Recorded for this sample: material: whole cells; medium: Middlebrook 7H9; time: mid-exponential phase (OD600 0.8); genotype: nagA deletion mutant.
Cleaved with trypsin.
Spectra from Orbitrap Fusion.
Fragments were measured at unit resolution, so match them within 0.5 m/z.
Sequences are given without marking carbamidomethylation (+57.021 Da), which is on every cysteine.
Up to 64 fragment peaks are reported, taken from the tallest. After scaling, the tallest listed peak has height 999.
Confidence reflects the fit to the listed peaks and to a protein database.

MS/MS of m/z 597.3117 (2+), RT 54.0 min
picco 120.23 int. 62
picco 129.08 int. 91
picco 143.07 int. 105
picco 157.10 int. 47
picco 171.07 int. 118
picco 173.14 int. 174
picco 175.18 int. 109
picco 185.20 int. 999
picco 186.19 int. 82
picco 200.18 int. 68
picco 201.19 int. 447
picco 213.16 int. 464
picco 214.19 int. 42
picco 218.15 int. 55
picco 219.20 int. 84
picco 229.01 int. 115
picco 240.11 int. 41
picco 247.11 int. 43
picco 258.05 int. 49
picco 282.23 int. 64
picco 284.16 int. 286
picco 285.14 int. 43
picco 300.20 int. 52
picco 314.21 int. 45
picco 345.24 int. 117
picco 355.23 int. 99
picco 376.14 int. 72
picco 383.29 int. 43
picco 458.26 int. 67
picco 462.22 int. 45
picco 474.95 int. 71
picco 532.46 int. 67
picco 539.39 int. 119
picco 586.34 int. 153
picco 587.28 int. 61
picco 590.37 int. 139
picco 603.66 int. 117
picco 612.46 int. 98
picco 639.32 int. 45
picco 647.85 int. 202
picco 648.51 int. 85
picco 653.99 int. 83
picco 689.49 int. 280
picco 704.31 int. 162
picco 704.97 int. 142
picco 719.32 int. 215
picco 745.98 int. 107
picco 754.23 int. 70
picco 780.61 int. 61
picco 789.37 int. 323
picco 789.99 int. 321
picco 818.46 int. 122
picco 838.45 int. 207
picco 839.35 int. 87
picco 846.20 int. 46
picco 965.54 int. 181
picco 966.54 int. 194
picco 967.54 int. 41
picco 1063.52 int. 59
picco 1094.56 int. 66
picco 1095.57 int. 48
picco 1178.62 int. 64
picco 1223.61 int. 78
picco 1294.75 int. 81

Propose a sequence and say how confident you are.
DIFVEQTVSR [very high, 99%]

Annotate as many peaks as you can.
* 175.18 = y1
* 462.22 = y4
* 590.37 = y5
* 719.32 = y6
* 818.46 = y7
* 965.54 = y8
* 229.01 = b2
* 376.14 = b3
* 157.10 = y1-H2O
* 458.26 = b4-NH3
* 586.34 = b5-H2O
* 201.19 = a2
* 120.23 = imm(F)
* 587.28 = b5-H2O M+1